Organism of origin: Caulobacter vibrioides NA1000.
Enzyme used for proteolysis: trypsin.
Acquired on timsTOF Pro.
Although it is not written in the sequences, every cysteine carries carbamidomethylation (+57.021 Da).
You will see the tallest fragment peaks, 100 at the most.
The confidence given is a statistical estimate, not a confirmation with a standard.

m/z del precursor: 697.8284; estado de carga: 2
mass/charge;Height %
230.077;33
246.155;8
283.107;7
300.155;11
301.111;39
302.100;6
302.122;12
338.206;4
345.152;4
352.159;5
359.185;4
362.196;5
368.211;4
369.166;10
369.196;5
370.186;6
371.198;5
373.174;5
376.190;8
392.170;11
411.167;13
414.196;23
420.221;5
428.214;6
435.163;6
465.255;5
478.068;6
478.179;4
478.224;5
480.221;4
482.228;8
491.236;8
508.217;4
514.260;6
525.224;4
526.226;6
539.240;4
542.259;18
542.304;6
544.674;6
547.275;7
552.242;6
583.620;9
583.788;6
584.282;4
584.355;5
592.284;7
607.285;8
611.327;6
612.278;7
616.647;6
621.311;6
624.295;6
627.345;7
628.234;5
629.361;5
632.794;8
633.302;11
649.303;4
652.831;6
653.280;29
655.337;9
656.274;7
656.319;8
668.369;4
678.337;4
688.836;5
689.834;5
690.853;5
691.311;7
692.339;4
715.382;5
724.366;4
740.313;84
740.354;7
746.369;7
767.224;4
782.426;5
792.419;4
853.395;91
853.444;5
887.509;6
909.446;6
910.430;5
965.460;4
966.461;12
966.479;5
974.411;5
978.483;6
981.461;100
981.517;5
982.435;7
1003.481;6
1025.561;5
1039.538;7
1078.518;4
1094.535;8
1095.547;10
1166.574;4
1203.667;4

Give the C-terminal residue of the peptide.
Residue: arginine (R).

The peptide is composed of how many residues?
Residues: 12.

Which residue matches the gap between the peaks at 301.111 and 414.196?
A gap of 113.085 fits leucine or isoleucine (L/I), residue mass 113.084.

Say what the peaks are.
392.17 y3+; 539.24 y4+; 653.28 y5+; 740.31 y6+; 853.40 y7+; 981.46 y8+; 491.24 y8++; 1094.54 y9+; 230.08 b2+; 301.11 b3+; 414.20 b4+; 542.26 b5+; 655.34 b6+; 1003.48 b9+; 482.23 y8-H2O++; 283.11 b3-H2O+; 525.22 b5-NH3+; 724.37 b7-H2O+; 514.26 a5+; 627.35 a6+; 300.16 internal DAI; 428.21 internal DAIQ; 1095.55 y9+ isotope

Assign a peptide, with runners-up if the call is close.
NDAIQISNFGCR
Confidence: very strong